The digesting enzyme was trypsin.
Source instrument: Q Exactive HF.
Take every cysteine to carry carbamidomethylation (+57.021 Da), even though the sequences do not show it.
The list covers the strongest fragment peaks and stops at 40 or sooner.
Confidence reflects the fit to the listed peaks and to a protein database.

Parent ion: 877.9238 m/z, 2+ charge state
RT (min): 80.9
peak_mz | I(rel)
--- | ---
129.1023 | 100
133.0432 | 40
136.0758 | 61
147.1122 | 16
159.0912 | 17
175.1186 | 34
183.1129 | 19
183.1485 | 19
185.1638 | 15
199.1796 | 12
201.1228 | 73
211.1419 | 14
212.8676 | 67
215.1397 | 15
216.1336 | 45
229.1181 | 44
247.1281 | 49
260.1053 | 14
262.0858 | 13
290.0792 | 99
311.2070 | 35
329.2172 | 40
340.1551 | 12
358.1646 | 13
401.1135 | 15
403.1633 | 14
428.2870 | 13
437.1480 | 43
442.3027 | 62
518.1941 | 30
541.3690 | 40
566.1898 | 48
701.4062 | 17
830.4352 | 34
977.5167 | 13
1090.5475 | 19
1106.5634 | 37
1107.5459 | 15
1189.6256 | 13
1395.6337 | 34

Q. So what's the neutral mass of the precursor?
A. The m/z less the proton mass (1.00728), all multiplied by 2, is 1753.833 Da.

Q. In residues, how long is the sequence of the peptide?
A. Number of residues: 14.

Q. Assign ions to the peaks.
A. b4+ = 442.3027, y2+ = 247.1281, internal CEFE = 566.1898, b2+ = 216.1336, y2-H2O+ = 229.1181, internal CEF = 437.1480, Imm-C(cam) = 133.0432, b3+ = 329.2172, b5+ = 541.3690, b9+ = 1106.5634, b3-H2O+ = 311.2070, b11+ = 1395.6337, b7+ = 830.4352, internal CELD = 518.1941, b6+ = 701.4062, internal CEL = 403.1633, b8+ = 977.5167

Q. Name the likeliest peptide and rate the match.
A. SKIIVCEFECELDI - almost certain, 99%

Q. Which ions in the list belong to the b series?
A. b2, b3, b4, b5, b6, b7, b8, b9 and b11.

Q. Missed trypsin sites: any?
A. 1 altogether: after K2.